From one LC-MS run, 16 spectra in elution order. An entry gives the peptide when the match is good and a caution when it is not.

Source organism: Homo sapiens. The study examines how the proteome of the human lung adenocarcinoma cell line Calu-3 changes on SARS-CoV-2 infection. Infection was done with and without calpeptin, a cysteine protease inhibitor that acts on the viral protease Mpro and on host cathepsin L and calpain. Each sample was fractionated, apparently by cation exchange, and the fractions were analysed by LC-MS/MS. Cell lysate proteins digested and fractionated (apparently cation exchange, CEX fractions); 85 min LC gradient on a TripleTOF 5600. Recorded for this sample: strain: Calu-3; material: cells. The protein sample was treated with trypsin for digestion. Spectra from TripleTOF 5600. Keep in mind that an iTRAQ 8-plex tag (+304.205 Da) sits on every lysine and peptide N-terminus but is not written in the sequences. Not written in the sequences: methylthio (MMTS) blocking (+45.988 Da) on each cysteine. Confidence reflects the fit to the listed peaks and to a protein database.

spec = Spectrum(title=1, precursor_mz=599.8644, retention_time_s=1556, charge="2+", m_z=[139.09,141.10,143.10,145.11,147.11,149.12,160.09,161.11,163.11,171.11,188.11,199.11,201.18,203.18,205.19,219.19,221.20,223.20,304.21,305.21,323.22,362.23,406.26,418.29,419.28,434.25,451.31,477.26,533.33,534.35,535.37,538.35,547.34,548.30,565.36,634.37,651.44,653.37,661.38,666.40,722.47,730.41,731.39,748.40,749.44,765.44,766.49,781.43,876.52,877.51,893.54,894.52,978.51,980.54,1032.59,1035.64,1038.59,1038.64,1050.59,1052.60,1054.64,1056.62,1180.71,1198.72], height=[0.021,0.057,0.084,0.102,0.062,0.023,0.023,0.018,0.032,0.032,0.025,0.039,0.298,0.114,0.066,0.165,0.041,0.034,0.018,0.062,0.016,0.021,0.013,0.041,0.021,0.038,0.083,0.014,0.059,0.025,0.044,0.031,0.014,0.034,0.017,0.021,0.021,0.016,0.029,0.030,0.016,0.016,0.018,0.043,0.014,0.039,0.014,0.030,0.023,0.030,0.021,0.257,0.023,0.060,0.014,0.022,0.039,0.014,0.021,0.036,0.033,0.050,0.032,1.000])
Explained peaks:
ion	m/z
tag ion	305.21
b1	418.29
y4	538.35
y5	653.37
b3	661.38
y6	781.43
p	1198.72
Proposed peptides:
  LQDLLHR | 45%
  LQDLIHR | 45%
I/L variants: identical fragment masses.

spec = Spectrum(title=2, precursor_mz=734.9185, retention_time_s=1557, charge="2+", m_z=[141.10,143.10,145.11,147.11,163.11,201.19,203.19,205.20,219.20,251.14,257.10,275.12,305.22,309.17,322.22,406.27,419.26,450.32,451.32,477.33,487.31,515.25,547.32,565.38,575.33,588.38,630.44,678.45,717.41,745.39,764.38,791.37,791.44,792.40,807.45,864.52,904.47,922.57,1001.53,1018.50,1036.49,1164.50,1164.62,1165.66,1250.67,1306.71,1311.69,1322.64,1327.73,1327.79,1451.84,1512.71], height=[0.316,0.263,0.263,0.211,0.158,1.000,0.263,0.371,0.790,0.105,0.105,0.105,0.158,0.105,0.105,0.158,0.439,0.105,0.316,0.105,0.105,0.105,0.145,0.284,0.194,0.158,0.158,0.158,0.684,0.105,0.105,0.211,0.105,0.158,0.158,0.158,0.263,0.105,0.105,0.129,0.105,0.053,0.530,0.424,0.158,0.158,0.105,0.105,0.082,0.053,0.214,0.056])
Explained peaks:
ion	m/z
tag ion	305.22
b1	419.26
y1	451.32
b2	547.32
y3	678.45
b4	791.37
b5	904.47
b6	1018.50
Proposed peptides:
  NQDEINK | 90%

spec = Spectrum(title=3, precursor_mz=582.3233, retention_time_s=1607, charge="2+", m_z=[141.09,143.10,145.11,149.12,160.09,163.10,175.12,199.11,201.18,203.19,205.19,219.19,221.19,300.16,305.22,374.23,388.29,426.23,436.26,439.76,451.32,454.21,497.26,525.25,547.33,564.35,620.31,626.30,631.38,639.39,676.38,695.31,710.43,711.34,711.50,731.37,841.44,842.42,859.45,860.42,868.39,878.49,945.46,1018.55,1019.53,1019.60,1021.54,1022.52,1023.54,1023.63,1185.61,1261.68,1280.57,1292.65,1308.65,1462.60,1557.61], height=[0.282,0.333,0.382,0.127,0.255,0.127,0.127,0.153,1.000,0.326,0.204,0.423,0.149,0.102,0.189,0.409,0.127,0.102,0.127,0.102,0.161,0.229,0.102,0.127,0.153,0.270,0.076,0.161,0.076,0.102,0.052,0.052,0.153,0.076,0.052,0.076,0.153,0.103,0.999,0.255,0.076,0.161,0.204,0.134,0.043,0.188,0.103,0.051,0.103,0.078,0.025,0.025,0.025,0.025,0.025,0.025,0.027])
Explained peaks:
ion	m/z
y1	175.12
tag ion	305.22
b1	454.21
b2	525.25
b3	626.30
y5	639.39
y6	710.43
Proposed peptides:
  CATLLHR | 90%

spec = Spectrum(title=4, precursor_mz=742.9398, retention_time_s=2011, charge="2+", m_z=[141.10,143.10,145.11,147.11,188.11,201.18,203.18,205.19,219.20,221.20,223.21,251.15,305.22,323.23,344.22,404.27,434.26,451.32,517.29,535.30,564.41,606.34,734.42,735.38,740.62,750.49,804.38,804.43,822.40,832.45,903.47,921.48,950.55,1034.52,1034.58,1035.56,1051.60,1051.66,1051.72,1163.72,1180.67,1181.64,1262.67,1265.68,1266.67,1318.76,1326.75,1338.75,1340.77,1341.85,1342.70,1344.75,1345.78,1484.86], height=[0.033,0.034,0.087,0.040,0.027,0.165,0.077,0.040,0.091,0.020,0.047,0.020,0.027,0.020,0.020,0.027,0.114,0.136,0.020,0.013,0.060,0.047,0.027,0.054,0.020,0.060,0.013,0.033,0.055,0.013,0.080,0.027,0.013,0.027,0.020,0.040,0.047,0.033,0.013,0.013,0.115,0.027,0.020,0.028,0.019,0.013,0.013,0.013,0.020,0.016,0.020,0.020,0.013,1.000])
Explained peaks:
ion	m/z
b1	434.26
y1	451.32
b2-H2O	517.29
b2	535.30
y2	564.41
b3	606.34
p-NH3 2+	734.42
b4	735.38
y4	750.49
b6-H2O	903.47
b6	921.48
b7	1034.58
Proposed peptides:
  ETAESVLK | 99%

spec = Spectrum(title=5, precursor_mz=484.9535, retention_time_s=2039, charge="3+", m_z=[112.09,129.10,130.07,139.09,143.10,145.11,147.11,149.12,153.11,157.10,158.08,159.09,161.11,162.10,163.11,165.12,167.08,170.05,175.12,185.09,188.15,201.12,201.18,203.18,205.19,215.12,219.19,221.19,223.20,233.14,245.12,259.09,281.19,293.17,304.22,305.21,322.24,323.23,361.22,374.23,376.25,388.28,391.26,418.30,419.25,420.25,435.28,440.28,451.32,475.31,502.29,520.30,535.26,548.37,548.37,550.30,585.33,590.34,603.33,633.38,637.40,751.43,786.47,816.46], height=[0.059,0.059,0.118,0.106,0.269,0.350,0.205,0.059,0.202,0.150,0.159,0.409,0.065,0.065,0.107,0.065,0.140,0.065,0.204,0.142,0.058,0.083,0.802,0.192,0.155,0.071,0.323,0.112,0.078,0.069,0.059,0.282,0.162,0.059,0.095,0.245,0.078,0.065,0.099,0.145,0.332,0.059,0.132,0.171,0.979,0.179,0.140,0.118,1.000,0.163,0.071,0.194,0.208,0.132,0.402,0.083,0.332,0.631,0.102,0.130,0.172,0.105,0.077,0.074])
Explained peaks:
ion	m/z
immonium W	159.09
tag ion	305.21
a1	391.26
b1	419.25
y1	451.32
b3-H2O	585.33
b3	603.33
y2	637.40
y3	751.43
b5	816.46
Proposed peptides:
  NPSVNWK | 99%

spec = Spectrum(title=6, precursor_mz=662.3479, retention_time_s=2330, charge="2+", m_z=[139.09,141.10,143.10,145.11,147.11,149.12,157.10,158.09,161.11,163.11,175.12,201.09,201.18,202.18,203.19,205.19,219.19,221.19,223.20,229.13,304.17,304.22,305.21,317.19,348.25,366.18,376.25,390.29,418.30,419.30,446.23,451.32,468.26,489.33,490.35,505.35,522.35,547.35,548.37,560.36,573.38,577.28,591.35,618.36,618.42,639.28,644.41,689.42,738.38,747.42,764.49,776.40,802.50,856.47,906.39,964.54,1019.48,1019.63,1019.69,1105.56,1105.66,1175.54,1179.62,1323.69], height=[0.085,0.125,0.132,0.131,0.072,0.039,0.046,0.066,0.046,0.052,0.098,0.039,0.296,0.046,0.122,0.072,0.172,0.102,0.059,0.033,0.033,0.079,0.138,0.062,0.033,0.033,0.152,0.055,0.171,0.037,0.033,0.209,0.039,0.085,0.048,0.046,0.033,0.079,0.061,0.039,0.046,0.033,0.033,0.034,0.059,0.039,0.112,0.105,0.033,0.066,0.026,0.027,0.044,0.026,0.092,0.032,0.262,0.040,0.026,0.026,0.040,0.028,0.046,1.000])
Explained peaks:
ion	m/z
y1-NH3	158.09
y1	175.12
y2-NH3	229.13
tag ion	305.21
y3	317.19
a1	390.29
b1	418.30
y4	446.23
b2	547.35
y5	577.28
b4	747.42
y8	906.39
p	1323.69
Proposed peptides:
  LEAEMEAAR | 90%

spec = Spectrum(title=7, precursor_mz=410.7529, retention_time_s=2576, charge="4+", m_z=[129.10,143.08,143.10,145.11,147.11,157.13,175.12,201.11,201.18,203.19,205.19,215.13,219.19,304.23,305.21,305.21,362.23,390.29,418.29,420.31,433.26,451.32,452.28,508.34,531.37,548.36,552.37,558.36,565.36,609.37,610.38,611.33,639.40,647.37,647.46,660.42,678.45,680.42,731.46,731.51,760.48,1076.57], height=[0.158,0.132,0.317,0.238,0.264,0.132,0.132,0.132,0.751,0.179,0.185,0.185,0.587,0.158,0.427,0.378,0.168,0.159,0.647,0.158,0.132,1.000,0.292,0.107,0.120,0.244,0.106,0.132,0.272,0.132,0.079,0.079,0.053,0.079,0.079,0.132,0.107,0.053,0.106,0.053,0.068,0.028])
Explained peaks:
ion	m/z
tag ion	305.21
b1	418.29
y1	451.32
b2	531.37
y3	639.40
b3	660.42
b4	731.46
Proposed peptides:
  LLEAAAQSTK | 99%

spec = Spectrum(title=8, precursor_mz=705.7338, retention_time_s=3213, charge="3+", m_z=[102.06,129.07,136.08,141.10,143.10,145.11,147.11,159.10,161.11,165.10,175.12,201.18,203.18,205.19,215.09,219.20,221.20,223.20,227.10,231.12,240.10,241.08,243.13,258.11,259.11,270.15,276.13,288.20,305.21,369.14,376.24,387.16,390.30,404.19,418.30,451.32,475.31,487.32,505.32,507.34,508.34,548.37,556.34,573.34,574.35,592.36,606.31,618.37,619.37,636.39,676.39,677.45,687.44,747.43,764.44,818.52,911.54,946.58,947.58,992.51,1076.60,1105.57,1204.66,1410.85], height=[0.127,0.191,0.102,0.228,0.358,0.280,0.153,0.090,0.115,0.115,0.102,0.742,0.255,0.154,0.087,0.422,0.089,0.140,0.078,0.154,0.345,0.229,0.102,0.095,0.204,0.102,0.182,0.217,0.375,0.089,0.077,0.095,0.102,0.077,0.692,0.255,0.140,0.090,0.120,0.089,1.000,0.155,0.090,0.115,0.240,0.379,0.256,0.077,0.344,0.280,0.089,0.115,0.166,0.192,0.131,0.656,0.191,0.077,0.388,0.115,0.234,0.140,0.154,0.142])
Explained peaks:
ion	m/z
int(LE)	243.13
int(EQ)	258.11
int(QF)	276.13
a1	390.30
int(QFQ)	404.19
b1	418.30
y1	451.32
b2-H2O	487.32
b2	505.32
y2	508.34
b3-H2O	574.35
b3	592.36
y3-NH3	619.37
y3	636.39
b4-H2O	687.44
y4-NH3	747.43
y4	764.44
b5	818.52
y5	911.54
b6	947.58
b7	1076.60
b8	1204.66
Proposed peptides:
  ISSLLEEQFQQGK | 99%

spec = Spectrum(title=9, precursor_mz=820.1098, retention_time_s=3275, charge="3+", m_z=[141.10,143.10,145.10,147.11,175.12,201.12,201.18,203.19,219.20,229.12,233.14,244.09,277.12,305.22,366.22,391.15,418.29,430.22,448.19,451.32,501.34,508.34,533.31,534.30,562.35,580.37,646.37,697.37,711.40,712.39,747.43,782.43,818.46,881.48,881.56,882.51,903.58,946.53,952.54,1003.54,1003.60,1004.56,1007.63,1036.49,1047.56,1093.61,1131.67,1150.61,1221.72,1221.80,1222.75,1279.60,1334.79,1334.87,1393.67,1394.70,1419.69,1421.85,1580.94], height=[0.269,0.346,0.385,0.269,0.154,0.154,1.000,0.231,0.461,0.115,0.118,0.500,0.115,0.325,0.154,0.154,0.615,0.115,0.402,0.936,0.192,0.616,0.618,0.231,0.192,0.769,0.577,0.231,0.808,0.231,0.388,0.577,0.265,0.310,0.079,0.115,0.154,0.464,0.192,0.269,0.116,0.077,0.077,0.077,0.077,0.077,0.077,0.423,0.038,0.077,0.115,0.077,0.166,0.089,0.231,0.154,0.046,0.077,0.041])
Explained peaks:
ion	m/z
y1	451.32
b2	533.31
y2-H2O	562.35
y2	580.37
b3	646.37
y3	711.40
b4	747.43
y4	782.43
b5	818.46
b6	946.53
y6	952.54
b7	1003.54
b8	1150.61
b10	1393.67
Proposed peptides:
  NNITAQGFQDIAVAMEK | 99%

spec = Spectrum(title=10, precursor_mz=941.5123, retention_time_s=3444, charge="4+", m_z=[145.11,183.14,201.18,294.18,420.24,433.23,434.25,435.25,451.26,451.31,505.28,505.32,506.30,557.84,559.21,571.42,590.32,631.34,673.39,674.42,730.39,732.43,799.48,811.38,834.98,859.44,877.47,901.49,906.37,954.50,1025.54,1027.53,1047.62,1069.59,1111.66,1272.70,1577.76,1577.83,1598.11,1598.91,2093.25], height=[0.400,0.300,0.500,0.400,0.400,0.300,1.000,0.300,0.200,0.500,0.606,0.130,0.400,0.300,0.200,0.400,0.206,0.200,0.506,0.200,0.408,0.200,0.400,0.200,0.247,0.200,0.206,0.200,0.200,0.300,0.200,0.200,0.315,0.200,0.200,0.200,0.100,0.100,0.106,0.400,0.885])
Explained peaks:
ion	m/z
b1	434.25
b2	505.28
b4	673.39
b5	730.39
y15 2+	799.48
y16 2+	834.98
b8	1069.59
y21 2+	1111.66
y20	2093.25
Proposed peptides:
  EAPAGPLEEDDLEPLTLAPAPAPRPPQDLIGLR | 90%

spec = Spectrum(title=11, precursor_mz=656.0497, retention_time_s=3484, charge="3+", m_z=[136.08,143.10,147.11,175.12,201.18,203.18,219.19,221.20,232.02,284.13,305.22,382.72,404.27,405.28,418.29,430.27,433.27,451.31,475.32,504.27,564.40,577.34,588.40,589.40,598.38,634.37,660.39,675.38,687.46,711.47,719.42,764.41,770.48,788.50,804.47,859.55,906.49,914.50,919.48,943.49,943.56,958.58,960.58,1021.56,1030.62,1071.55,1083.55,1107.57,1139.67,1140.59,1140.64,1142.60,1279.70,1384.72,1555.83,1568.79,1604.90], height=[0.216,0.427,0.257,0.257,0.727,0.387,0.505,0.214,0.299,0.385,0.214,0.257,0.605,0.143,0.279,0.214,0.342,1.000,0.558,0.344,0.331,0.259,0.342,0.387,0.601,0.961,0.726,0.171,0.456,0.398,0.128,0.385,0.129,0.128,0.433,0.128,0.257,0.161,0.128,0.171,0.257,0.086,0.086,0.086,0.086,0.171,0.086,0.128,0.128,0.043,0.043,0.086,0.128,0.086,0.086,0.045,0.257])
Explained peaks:
ion	m/z
y1	175.12
b1	404.27
y4	430.27
b2	475.32
y5	577.34
b3	588.40
y6	634.37
b4	687.46
b5	788.50
y8	804.47
b6	859.55
y9	919.48
y11	1107.57
Proposed peptides:
  VALVTASTDGIGFAIAR | 99%

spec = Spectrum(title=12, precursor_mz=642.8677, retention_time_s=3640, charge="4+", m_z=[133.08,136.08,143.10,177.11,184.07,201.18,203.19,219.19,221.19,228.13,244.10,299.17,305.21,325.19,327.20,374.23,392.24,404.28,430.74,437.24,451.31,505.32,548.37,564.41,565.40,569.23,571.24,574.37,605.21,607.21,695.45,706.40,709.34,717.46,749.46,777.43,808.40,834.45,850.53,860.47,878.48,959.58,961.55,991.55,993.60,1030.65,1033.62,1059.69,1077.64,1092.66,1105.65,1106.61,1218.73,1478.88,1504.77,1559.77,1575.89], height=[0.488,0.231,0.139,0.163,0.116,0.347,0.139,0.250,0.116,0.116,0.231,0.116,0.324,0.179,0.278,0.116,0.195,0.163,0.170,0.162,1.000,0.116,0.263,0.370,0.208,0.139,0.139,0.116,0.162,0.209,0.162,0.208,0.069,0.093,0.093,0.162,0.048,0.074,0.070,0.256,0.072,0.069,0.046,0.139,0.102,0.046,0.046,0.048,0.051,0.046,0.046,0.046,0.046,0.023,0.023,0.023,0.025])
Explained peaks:
ion	m/z
tag ion	305.21
int(VLN)	327.20
b1	392.24
y1	451.31
b2	505.32
y3	695.45
b4	706.40
y4-NH3	749.46
b5	777.43
b6-H2O	860.47
b6	878.48
b7	991.55
y6	993.60
y7	1092.66
Proposed peptides:
  SLSNATIINEEVLNAMLK | 99%

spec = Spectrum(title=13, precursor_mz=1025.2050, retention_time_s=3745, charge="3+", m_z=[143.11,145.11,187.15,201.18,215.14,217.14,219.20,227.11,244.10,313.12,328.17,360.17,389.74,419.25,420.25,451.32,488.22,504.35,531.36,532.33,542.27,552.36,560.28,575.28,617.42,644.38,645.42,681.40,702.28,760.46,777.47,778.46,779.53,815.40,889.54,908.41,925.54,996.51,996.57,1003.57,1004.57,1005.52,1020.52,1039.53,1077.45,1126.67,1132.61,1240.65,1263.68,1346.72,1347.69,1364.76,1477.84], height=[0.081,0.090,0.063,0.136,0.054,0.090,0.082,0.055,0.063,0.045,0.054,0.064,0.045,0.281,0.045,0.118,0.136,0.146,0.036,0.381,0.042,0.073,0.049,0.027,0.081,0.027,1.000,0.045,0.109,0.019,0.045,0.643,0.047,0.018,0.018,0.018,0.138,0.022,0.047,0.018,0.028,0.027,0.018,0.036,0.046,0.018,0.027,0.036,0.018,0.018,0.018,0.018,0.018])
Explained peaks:
ion	m/z
int(TI-CO)	187.15
int(TI)	215.14
y4 2+	389.74
b1	419.25
y1	451.32
a2	504.35
b2	532.33
y2	552.36
a3	617.42
b3	645.42
y3	681.40
y4-H2O	760.46
y4	778.46
b5	889.54
y5	925.54
y6	996.57
b6	1004.57
b7	1132.61
b8	1263.68
b9-H2O	1346.72
b9-NH3	1347.69
Proposed peptides:
  NLIPFDQMTIEDLNEAFPETK | 99%

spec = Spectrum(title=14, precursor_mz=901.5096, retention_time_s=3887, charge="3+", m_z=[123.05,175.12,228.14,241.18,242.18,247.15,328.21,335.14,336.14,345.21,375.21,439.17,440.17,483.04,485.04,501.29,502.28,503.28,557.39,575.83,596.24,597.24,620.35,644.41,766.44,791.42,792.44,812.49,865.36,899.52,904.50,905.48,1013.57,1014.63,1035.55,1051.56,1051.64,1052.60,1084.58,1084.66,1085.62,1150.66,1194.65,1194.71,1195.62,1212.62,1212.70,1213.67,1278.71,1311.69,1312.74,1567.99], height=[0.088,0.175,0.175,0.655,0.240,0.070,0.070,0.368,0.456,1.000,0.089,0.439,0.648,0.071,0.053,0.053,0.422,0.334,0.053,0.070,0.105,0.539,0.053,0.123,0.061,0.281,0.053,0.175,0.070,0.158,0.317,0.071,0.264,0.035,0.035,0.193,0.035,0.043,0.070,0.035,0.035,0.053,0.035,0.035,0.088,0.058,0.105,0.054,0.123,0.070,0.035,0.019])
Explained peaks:
ion	m/z
y1	175.12
b3	620.35
y6	644.41
b5	791.42
y8	812.49
y9	899.52
b6	904.50
y10	1013.57
b7	1051.56
y11	1084.58
b8	1150.66
y12-H2O	1194.65
y12-NH3	1195.62
b9	1278.71
Proposed peptides:
  SIDNGIFVQLVQANSPASLVGLR | 99%

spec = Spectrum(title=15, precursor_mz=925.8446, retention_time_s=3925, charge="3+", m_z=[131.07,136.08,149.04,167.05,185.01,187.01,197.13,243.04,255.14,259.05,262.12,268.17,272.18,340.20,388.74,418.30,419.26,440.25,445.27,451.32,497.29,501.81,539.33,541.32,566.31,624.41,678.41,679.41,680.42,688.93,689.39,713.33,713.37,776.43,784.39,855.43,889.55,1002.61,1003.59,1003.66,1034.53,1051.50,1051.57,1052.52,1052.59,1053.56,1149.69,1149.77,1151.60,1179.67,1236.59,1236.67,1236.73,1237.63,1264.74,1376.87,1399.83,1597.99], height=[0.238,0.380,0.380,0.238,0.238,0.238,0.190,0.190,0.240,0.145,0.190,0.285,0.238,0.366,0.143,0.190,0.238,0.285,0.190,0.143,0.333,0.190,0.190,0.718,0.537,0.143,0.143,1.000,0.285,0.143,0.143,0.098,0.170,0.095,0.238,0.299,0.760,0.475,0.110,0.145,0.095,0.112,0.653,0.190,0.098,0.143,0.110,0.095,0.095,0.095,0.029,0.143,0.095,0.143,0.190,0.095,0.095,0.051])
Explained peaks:
ion	m/z
immonium Y	136.08
y2-NH3	255.14
int(PVA)	268.17
b1	419.26
y5	541.32
b3	679.41
y7	713.37
y8	784.39
y9	855.43
b5	889.55
b6	1002.61
y11-NH3	1034.53
y11	1051.57
b7	1149.69
Proposed peptides:
  NFLPILFNLYGQPVAAGDTPAPR | 90%

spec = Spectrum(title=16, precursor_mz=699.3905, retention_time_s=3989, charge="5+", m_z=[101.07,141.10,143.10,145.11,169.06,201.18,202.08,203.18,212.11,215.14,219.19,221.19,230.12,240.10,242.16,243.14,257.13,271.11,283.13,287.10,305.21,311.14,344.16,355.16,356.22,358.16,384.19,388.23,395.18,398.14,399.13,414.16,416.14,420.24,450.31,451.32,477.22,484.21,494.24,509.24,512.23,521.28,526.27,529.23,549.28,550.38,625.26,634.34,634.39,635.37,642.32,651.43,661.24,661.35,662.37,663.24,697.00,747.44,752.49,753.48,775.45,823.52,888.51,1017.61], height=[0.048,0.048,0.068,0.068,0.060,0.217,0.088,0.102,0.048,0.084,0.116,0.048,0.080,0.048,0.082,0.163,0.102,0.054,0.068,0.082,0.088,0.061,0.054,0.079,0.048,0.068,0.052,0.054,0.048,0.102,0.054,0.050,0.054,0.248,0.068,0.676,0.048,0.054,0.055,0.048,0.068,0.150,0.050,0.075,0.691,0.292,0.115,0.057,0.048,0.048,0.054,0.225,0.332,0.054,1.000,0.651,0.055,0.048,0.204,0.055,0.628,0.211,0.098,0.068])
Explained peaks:
ion	m/z
immonium Q	101.07
int(SN)	202.08
int(EL-CO)	215.14
int(EL)	243.14
int(QQ)	257.13
int(GND)	287.10
tag ion	305.21
int(DIE)	358.16
b1	420.24
y1	451.32
a2	521.28
b2	549.28
y2	550.38
y3	651.43
b3	662.37
y4	752.49
b4	775.45
y5	823.52
Proposed peptides:
  DELILEGNDIELVSNSAALIQQATTVK | 90%